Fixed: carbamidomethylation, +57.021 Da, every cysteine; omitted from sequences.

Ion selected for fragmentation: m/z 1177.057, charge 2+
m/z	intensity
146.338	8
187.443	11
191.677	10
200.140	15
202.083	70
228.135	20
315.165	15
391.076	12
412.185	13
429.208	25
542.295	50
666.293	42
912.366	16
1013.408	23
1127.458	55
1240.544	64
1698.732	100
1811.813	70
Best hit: SNINILSEEILNTMDTDDSTK
Reliability: 99%
Share of listed intensity explained: 93%
Bond coverage: 10 of 20
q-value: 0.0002
Measured neutral mass: 2352.099 Da
Order not fixed by the main ion series: S1-N2, S7-I10, M14-D15, T16-K21
Interpreted peaks:
146.338	8	?
187.443	11	?
191.677	10	?
200.140	15	int. NI-CO
202.083	70	b2
228.135	20	int. NI
315.165	15	b3
391.076	12	?
412.185	13	b4-NH3
429.208	25	b4
542.295	50	b5
666.293	42	y6
912.366	16	y8
1013.408	23	y9
1127.458	55	y10
1240.544	64	y11
1698.732	100	y15
1811.813	70	y16

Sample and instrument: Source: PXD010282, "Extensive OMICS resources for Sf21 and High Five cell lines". Species in the dataset: Spodoptera frugiperda and Trichoplusia ni. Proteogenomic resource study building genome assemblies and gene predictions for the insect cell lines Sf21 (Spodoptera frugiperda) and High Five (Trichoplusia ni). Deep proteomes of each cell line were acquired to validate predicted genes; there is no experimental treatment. Experimental condition: strain: High Five; material: cells; extract: tryptic peptides, high pH reversed-phase prefractionated; method: MaxQuant Andromeda peak list, HCD FTMS. Cleavage enzyme: trypsin. Processing: isotope clusters collapsed and converted to charge 1; other peaks left as measured.